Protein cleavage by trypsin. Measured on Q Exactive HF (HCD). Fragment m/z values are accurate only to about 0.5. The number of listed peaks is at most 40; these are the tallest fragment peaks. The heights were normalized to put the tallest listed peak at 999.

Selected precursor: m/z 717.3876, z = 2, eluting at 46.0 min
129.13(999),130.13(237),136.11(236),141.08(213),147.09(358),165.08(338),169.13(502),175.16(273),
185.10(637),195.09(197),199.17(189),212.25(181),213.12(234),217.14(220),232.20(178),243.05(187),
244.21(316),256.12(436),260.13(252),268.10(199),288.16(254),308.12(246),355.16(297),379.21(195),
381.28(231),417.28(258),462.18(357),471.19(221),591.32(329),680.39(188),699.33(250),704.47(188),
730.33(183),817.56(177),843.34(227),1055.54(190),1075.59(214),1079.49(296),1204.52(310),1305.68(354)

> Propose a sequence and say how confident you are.
- KTEEELLETTLK 99%

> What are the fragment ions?
y1-H2O 129.13; y1 147.09; b2-NH3 213.12; y2-NH3 243.05; y2 260.13; y4 462.18; b4-NH3 471.19; y5 591.32; y6 704.47; b6 730.33; y7 817.56; b7 843.34; b9-H2O 1055.54; y9 1075.59; y10 1204.52; y11 1305.68

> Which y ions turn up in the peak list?
y1, y2, y4, y5, y6, y7, y9, y10 and y11.